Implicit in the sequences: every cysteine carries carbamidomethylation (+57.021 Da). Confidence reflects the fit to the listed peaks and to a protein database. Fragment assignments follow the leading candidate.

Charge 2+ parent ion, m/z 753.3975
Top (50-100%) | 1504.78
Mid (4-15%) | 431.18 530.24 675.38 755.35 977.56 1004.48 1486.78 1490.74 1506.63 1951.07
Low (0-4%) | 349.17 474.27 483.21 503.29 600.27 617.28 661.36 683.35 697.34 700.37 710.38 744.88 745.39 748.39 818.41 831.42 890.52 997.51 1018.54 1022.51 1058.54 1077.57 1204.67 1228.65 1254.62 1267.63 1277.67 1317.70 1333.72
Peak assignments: [(431.18, "b4"), (530.24, "b5"), (617.28, "b6"), (675.38, "y6"), (744.88, "precursor-NH3^2+"), (831.42, "b7"), (1058.54, "b9"), (1204.67, "y10"), (1228.65, "b11"), (1333.72, "y11")]
Proposed sequence: ATEEVSK(+86.04)NLVAMK (good)
Mods: hydroxyisobutyrylation on K7 | Monoisotopic mass: 1504.7807 Da | Explained intensity: 15% | Bonds covered: 8 of 12 | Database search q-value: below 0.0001 | Organism: Mus musculus | Precursor neutral mass: 1504.780 Da | Residues the ladder does not order: A1-T2, N8-L9, V10-A11, M12-K13

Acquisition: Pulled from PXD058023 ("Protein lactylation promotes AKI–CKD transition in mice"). Material from Mus musculus was analysed. Experimental condition: material: kidney. Digested with trypsin. Measurements were performed with timsTOF Pro as the instrument. Charge deconvolution was applied to those fragments whose charge was readable.